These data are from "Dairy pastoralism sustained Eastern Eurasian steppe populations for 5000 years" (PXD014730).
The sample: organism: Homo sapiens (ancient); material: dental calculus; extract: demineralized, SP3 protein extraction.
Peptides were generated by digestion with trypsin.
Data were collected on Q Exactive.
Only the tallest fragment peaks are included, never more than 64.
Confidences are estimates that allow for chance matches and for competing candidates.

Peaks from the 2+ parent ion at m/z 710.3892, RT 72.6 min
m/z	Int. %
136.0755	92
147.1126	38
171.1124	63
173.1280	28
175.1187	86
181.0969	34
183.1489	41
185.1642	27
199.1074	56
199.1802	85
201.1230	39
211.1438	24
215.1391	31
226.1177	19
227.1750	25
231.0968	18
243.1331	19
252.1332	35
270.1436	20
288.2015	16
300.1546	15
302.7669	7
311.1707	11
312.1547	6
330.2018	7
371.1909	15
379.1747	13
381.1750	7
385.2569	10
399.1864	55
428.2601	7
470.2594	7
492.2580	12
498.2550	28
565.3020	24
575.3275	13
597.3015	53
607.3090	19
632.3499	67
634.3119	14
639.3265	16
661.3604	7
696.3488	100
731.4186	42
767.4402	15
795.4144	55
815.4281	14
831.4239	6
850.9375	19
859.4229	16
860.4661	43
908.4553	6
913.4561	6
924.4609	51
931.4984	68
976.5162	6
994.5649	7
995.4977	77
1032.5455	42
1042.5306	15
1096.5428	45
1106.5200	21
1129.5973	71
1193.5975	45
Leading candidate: LLPTAEVGFLGM[Oxidation]R
Certainty: very strong
Formula: C64H106N16O18S; Calculated monoisotopic mass: 1418.7592 Da; Error: +3.3 ppm; Intensity explained: 60%; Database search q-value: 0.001; Measured neutral mass: 1418.764 Da; Stretches of unproven order: G11-M12
Fragment assignments:
696.3488  y6
175.1187  y1
199.1802  a2
995.4977  y9
1129.5973  y11-CH4SO
931.4984  y9-CH4SO
632.3499  y6-CH4SO
399.1864  internal PTAE
795.4144  y7
597.3015  y11++
924.4609  y8
1193.5975  y11
1096.5428  y10
860.4661  y8-CH4SO
731.4186  y7-CH4SO
1032.5455  y10-CH4SO
252.1332  internal PTA-H2O
498.2550  y9++
227.1750  b2
565.3020  y11-CH4SO++
270.1436  internal PTA
639.3265  y5
300.1546  internal AEV
379.1747  y3
575.3275  y5-CH4SO
492.2580  y4
428.2601  y4-CH4SO